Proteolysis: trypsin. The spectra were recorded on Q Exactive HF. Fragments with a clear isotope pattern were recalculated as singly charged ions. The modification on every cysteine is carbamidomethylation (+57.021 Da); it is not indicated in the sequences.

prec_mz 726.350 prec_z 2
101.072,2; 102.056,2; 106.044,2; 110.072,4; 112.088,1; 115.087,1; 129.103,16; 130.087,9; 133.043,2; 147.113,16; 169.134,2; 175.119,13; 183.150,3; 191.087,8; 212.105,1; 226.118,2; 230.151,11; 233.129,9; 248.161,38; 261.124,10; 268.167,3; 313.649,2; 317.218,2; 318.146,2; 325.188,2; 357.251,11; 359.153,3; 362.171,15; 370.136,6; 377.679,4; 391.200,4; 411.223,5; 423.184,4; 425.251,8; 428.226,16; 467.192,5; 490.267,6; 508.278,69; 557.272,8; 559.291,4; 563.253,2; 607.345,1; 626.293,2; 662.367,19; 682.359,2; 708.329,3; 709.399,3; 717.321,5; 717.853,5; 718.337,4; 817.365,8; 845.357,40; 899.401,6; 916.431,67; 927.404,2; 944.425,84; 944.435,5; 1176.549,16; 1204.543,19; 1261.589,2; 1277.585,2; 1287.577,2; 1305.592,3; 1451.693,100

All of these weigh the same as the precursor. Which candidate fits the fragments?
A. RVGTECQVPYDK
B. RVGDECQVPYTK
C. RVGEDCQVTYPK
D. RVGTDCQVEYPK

Choice B, RVGDECQVPYTK. Matches among the b and y ions: 2 for A, 13 for B, 9 for C and 4 for D.

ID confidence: very high, 99%
Labelled peaks: prec 1451.693, b8 944.425, y4 508.278, a8 916.431, b7 845.357, y2 248.161, b10 1204.543, y1 147.113, y1-H2O 129.103, b4 428.226, a10 1176.549, int. PYT 362.171, y2-H2O 230.151, int. PY 261.124, int. PY-CO 233.129, y1-NH3 130.087, b5 557.272, a7 817.365, y4-H2O 490.267, y3 411.223, b7^2 423.184, b6^2 359.153, b11 1305.592, b8-NH3 927.404, Q immonium 101.072, int. QVP 325.188, y11-H2O 1277.585, C(cam) immonium 133.043, E immonium 102.056, b11-H2O 1287.577, R-NH3 immonium 112.088, y5 607.345